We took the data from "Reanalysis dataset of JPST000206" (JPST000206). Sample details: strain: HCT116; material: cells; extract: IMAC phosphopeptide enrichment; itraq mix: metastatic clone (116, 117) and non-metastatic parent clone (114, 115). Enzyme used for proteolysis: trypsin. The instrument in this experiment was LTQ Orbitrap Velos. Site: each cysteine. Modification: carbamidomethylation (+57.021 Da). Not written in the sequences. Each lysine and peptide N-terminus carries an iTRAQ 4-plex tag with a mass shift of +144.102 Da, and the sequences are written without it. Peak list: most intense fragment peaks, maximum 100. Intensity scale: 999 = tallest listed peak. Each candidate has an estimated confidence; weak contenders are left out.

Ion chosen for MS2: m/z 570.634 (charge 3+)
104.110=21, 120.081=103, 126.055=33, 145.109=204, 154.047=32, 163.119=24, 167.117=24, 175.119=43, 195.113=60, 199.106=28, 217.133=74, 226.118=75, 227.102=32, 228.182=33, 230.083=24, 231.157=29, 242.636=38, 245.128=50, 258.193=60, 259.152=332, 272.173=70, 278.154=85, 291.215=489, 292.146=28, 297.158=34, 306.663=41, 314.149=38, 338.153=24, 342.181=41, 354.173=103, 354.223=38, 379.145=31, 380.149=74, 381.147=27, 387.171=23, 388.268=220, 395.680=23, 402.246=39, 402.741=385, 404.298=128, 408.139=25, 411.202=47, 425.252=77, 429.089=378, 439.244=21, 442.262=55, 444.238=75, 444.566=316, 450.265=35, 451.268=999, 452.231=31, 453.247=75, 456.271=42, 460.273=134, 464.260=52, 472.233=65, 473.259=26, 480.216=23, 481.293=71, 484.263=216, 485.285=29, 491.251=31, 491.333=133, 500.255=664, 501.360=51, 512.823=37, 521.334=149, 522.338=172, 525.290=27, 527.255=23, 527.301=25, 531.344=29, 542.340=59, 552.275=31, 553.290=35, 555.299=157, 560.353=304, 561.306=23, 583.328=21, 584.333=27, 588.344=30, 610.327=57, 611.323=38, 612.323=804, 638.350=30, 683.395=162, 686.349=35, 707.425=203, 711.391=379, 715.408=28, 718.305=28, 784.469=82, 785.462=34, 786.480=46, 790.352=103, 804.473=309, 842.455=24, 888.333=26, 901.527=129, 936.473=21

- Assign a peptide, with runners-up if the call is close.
  NPQAGVPPFS(ph)SLK
Est. probability: 95%

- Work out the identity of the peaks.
  291.22: y1, 404.30: y2, 491.33: y3, 500.26: y7(2+), 452.23: y11(3+), 259.15: b1, 484.26: b3, 555.30: b4, 612.32: b5, 711.39: b6, 560.35: y4-H3PO4, 707.43: y5-H3PO4, 804.47: y6-H3PO4, 402.74: y6-H3PO4(2+), 901.53: y7-H3PO4, 451.27: y7-H3PO4(2+), 491.25: y7-H2O(2+), 231.16: a1, 456.27: a3, 527.30: a4, 584.33: a5, 683.40: a6, 167.12: int(PP-CO), 195.11: int(PP), 217.13: int(PF-CO), 226.12: int(PQ), 245.13: int(PF), 297.16: int(PQA), 342.18: int(PPF), 354.17: int(PQAG), 453.25: int(PQAGV), 120.08: F immonium, 145.11: intact tag